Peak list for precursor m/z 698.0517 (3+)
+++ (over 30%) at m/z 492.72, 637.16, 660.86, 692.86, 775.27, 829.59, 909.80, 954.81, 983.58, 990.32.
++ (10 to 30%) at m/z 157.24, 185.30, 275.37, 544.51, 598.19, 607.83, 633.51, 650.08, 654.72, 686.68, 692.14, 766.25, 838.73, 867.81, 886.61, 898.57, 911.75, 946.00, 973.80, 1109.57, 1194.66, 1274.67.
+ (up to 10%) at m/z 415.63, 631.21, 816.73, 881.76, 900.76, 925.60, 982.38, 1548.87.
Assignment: IASSGKPEKPNPGPVATGEKK (0.99)
Chemical formula: C91H154N26O30; Precursor mass error: +0.4 ppm; Bond coverage: 13 of 20; Source protein: Cell cycle exit and neuronal differentiation protein 1 (CEND1, A0ABM5F8I4); Observed mass: 2091.133 Da; Order not fixed by the main ion series: G5-K6, P7-K9, P10-N11, P14-V15, A16-T17, G18-E19
Explained peaks:
| m/z | ion |
|---|---|
| 775.27 | y15++ |
| 954.81 | y19++ |
| 637.16 | y19+++ |
| 983.58 | y10+ |
| 909.80 | b19++ |
| 990.32 | y20++ |
| 492.72 | y10++ |
| 829.59 | y8+ |
| 1194.66 | y12+ |
| 867.81 | y17++ |
| 973.80 | b20++ |
| 1109.57 | b11+ |
| 185.30 | b2+ |
| 692.14 | precursor-H2O+++ |
| 598.19 | y12++ |
| 898.57 | b9+ |
| 886.61 | y9+ |
| 766.25 | b16++ or y15-H2O++ |
| 544.51 | b6+ |
| 275.37 | y2+ |
| 946.00 | y19-H2O++ or y19-NH3++ |
| 633.51 | y6+ |
| 157.24 | a2+ |
| 607.83 | y18+++ |
| 1548.87 | y15+ |
| 816.73 | b17++ |
| 900.76 | b19-H2O++ |
| 415.63 | y8++ |
| 881.76 | b9-NH3+ |

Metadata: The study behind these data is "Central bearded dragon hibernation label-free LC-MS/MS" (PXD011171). The sample was sourced from Pogona vitticeps. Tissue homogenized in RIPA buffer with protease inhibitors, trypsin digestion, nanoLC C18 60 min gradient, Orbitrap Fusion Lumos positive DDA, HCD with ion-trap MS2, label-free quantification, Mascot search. Proteins were subjected to digestion with trypsin. The data come from Orbitrap Fusion Lumos. The fragment scans are low resolution (about ±0.5 m/z).